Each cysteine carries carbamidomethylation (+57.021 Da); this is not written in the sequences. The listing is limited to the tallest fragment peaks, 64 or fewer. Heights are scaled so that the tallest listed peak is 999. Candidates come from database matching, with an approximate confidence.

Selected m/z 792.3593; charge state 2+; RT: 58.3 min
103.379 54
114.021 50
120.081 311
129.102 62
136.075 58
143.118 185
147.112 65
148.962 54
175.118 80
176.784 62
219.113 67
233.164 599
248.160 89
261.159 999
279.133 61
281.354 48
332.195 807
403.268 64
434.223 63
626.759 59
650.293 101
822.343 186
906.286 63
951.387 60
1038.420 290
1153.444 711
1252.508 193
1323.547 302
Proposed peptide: LFAVN[Deamidated]SEGDSEADTK
Probability: 99%
Precursor mass error: +2.6 ppm; Matched intensity: 86%; Bonds covered: 10 of 14; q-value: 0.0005; Taxon: Stylophora pistillata
What each peak is: b2 261.159, b3 332.195, y11 1153.444, a2 233.164, imm F 120.081, y13 1323.547, y10 1038.420, y12 1252.508, y8 822.343, y6 650.293, y2 248.160, internal FA 219.113, y1 147.112, y4 434.223, y1-H2O 129.102, y9 951.387, y12^2+ 626.759

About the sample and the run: Digest: trypsin. The mass spectrometer was Q Exactive HF.